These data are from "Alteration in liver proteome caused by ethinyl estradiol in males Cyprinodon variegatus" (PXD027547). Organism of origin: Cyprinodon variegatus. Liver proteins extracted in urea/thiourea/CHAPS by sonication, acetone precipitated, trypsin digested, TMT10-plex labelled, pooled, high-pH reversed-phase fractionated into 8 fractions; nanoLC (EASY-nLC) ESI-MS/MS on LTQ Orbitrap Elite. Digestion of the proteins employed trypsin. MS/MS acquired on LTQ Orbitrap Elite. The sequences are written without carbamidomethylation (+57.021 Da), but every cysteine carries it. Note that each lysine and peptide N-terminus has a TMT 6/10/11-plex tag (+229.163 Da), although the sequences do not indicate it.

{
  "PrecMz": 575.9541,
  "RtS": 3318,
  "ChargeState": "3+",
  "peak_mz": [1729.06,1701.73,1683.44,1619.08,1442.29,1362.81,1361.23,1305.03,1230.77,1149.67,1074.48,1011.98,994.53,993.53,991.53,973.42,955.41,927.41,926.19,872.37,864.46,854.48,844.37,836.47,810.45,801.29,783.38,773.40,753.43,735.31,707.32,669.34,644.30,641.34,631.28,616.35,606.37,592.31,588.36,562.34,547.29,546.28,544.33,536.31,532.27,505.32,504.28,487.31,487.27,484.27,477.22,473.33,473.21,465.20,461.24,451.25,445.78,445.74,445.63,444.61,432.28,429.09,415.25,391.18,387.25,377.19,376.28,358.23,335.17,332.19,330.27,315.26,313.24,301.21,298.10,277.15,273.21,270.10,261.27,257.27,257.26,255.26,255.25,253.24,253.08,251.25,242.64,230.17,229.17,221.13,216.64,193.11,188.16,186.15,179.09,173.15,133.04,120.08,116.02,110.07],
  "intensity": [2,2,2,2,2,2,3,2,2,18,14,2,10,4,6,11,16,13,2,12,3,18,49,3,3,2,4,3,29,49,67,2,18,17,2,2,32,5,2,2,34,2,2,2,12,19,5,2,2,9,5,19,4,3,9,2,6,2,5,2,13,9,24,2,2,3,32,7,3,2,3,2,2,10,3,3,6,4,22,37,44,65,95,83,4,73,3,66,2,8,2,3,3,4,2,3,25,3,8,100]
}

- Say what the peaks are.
  y1 +K = 376.28, y2 +E = 505.32, y3 +T = 606.37, y4 +F = 753.43, y5 +T = 854.48, y6 +H = 991.53, b1 +A = 301.21, b2 +G = 358.23, b3 +G = 415.25, b5 +CC = 735.31, b6 +H = 872.37, b7 +T = 973.42, y2-H2O = 487.31, y3-H2O = 588.36, y5-H2O = 836.47, y6-H2O 2+ = 487.27, b7-H2O = 955.41, a1 = 273.21, a3 = 387.25, a5 = 707.32, a6 = 844.37, imm H = 110.07, imm F = 120.08, imm C(cam) = 133.04, whole tag = 230.17

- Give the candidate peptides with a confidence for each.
    AGGCCHTFTEK - very high, 99%

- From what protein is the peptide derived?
  All-trans-retinol 13,14-reductase (A0A3Q2CY84), residues 99 to 109 (shared; other genes: 4).

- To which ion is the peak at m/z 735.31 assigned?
  Peak m/z 735.31 -> b5: the first 5 residues (AGGCC), charge 1+.

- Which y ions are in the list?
  y1, y2, y3, y4, y5 and y6.